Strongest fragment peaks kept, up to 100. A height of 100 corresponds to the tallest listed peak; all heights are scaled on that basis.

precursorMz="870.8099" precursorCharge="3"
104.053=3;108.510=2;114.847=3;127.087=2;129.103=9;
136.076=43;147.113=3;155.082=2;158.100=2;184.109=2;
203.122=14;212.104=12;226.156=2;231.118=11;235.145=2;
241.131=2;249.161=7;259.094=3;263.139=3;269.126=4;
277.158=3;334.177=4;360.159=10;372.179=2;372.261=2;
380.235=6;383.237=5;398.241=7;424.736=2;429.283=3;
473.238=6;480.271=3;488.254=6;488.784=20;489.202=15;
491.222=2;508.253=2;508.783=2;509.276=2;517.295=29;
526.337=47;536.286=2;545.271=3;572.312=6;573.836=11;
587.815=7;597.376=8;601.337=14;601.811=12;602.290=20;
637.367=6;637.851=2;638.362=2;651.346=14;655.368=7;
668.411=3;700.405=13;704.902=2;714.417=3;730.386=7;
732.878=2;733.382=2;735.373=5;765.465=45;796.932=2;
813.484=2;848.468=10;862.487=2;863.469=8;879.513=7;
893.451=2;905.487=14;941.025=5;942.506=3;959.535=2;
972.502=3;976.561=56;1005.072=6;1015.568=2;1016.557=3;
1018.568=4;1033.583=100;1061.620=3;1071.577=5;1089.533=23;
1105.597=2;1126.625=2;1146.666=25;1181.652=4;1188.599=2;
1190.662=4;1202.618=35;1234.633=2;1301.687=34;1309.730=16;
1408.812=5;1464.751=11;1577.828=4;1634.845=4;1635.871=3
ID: MVEEIKPDFIVYIGPNPAAPGPKK (99%)
Chemical formula: C122H192N28O33S
Monoisotopic mass: 2609.3927 Da
Error: +5.8 ppm
Source protein: F420-dependent methylenetetrahydromethanopterin dehydrogenase (mtd, Q6M099)
Protein positions: 55-78
Species: Methanococcus maripaludis
Observed mass: 2609.408 Da
Ions assigned:
* 1033.583 = y11
* 976.561 = y10
* 526.337 = y5
* 765.465 = y8
* 136.076 = imm Y
* 1202.618 = b10
* 1301.687 = b11
* 517.295 = y11++
* 1146.666 = y12
* 1089.533 = b9
* 488.784 = y10++
* 602.290 = b5
* 1309.730 = y13
* 489.202 = b4
* 651.346 = b11++
* 203.122 = a2
* 601.811 = b10++
* 212.104 = PN internal
* 231.118 = b2
* 1464.751 = b12
* 573.836 = y12++
* 360.159 = b3
* 129.103 = y1-H2O
* 597.376 = y6
* 730.386 = b6
* 249.161 = YI-CO internal
* 879.513 = y9
* 655.368 = y13++
* 488.254 = KPDF internal
* 572.312 = PDFIV internal
* 473.238 = PDFI internal
* 1005.072 = y19++
* 383.237 = y8++
* 1408.812 = y14
* 735.373 = PDFIVY internal
* 941.025 = y18++
* 334.177 = YIG internal
* 1190.662 = y22++
* 1634.845 = b14
* 1577.828 = b13
* 269.126 = GPN internal
* 1181.652 = y22-H2O++
* 668.411 = y7
* 277.158 = YI internal
* 545.271 = b9++
* 1016.557 = y11-NH3
* 480.271 = y10-NH3++
* 263.139 = VY internal
* 1061.620 = y20++
* 429.283 = y4
* 104.053 = imm M
* 147.113 = y1
* 259.094 = EE internal
* 372.261 = y3
* 372.179 = EEI internal
* 959.535 = y10-NH3
* 235.145 = VY-CO internal
* 508.783 = y11-NH3++
* 704.902 = y14++
* 862.487 = y9-NH3
* 226.156 = KP internal
* 733.382 = b12++ M+1
* 732.878 = b12++
* 184.109 = PN-CO internal
* 127.087 = GP-CO internal
* 155.082 = GP internal

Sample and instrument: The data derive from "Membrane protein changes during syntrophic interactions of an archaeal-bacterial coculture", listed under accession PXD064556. Species in the dataset: Nitratidesulfovibrio vulgaris str. Hildenborough and Methanococcus maripaludis S2. Experimental condition: material: whole cells; medium: CCMA medium, anaerobic, 37 °C; time: stationary phase. The protein sample was treated with trypsin for digestion. Peptides were fragmented with HCD and the spectra were recorded on Orbitrap Exploris 480.